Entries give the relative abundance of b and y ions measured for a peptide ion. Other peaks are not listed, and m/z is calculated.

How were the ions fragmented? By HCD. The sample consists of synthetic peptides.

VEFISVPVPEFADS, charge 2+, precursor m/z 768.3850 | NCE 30
106.050 20 y1+
221.077 180 y2+
229.118 320 b2+
292.114 40 y3+
376.187 330 b3+
439.182 90 y4+
489.271 80 b4+
576.303 70 b5+
665.278 999 y6+
675.371 90 b6+
764.346 40 y7+
772.424 20 b7+
861.399 300 y8+
960.467 30 y9+

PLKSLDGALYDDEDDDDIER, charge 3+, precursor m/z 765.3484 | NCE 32
175.119 460 y1+
211.144 290 b2+
304.162 340 y2+
339.239 140 b3+
391.724 150 b8++
417.246 440 y3+
426.271 50 b4+
448.266 170 b9++
532.273 460 y4+
587.311 200 b11++
644.825 60 b12++
647.299 539 y5+
654.382 260 b6+
700.260 50 y11++
711.404 50 b7+
762.326 629 y6+
782.441 919 b8+
877.353 999 y7+
878.345 400 y15++
895.525 899 b9+
1006.396 529 y8+
1058.588 140 b10+
1121.423 669 y9+
1236.450 899 y10+
1399.513 400 y11+

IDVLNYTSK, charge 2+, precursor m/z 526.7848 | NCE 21
147.113 12 y1+
229.118 789 b2+
234.145 62 y2+
328.187 407 b3+
335.193 62 y3+
412.729 160 y7++
441.271 86 b4+
498.256 99 y4+
555.314 37 b5+
612.299 469 y5+
718.377 12 b6+
725.383 691 y6+
824.451 999 y7+
939.478 542 y8+

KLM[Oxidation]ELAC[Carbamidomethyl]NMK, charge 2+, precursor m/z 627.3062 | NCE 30
147.113 770 y1+
242.186 400 b2+
278.153 342 y2+
389.222 86 b3+
392.196 285 y3+
506.717 114 y8++
552.227 400 y4+
563.259 314 y9++
623.264 885 y5+
631.348 228 b5+
702.385 371 b6+
736.348 828 y6+
862.416 114 b7+
865.391 685 y7+
976.459 656 b8+
1012.426 999 y8+
1107.500 342 b9+
1125.510 770 y9+

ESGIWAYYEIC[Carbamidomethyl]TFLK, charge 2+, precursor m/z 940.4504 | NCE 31
147.113 270 y1+
217.082 80 b2+
260.197 200 y2+
274.103 839 b3+
387.187 210 b4+
407.265 300 y3+
508.313 450 y4+
573.267 110 b5+
644.304 210 b6+
668.344 589 y5+
781.428 599 y6+
807.367 80 b7+
910.470 360 y7+
1073.534 779 y8+
1236.597 999 y9+
1307.634 929 y10+
1493.713 799 y11+

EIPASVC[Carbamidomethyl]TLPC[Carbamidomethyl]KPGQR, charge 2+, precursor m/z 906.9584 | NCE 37
175.119 130 y1+
243.134 60 b2+
457.252 410 y4+
585.347 80 y5+
701.850 60 y12++
745.377 70 y6+
785.895 140 y14++
842.430 999 y7+
955.514 180 y8+
1056.562 140 y9+
1216.593 440 y10+
1315.661 140 y11+
1402.693 110 y12+
1473.730 50 y13+
1570.783 100 y14+

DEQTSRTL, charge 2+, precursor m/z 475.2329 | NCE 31
132.102 80 y1+
233.150 90 y2+
245.077 330 b2+
373.135 70 b3+
389.251 100 y3+
476.283 480 y4+
577.330 999 y5+
705.389 799 y6+
717.316 50 b6+

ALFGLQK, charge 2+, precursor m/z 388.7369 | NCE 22
147.113 20 y1+
185.128 290 b2+
275.171 30 y2+
296.676 110 y5++
332.197 10 b3+
353.218 50 y6++
388.255 30 y3+
445.277 200 y4+
592.345 999 y5+
705.429 40 y6+

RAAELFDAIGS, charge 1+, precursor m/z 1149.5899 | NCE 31
228.146 30 b2+
299.183 10 b3+
428.225 130 b4+
541.309 10 b5+
688.378 40 b6+
803.405 999 b7+
874.442 50 b8+
987.526 20 b9+
1044.547 60 b10+

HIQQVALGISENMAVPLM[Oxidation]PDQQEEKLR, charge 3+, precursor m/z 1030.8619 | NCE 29
175.119 111 y1+
251.150 305 b2+
288.203 42 y2+
339.190 28 b6++
379.209 55 b3+
395.732 14 b7++
416.298 69 y3+
424.243 97 b8++
465.754 28 y7++
480.785 208 b9++
507.267 139 b4+
524.301 97 b10++
545.341 69 y4+
571.794 180 y9++
606.336 375 b5+
645.311 208 y10++
645.844 250 b12++
674.383 55 y5+
677.373 375 b6+
701.853 28 y11++
711.364 680 b13++
746.882 83 b14++
750.380 819 y12++
790.457 527 b7+
796.417 14 b15++
799.914 111 y13++
802.442 42 y6+
847.478 361 b8+
930.500 208 y7+
960.562 666 b9+
1022.496 69 y17++
1045.527 55 y8+
1047.595 97 b10+
1142.580 888 y9+
1176.637 97 b11+
1243.125 28 y22++
1289.615 97 y10+
1290.680 166 b12+
1292.659 55 y23++
1402.699 55 y11+
1421.721 97 b13+
1492.758 180 b14+
1499.752 999 y12+
1591.826 278 b15+
1598.821 69 y13+
1669.858 42 y14+

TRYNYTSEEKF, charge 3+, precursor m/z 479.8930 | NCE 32
166.086 310 y1+
258.156 110 b2+
268.135 40 b4++
294.181 370 y2+
349.666 30 b5++
400.190 40 b6++
421.219 90 b3+
423.224 150 y3+
535.262 999 b4+
552.266 110 y4+
636.796 20 b10++
639.298 430 y5+
698.326 420 b5+
740.346 150 y6+
799.373 20 b6+
886.405 10 b7+

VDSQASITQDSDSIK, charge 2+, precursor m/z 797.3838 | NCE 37
147.113 200 y1+
215.103 639 b2+
260.197 80 y2+
302.135 120 b3+
347.229 340 y3+
430.193 30 b4+
447.214 10 y8++
462.256 180 y4+
501.230 80 b5+
549.288 460 y5+
588.262 20 b6+
664.315 380 y6+
792.373 220 y7+
893.421 999 y8+
1006.505 300 y9+
1093.537 639 y10+
1164.574 440 y11+
1292.633 20 y12+
1379.665 30 y13+
1494.692 20 y14+

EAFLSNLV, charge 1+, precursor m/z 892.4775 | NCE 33
201.087 599 b2+
348.155 999 b3+
461.239 130 b4+
548.271 110 b5+
662.314 130 b6+
775.398 200 b7+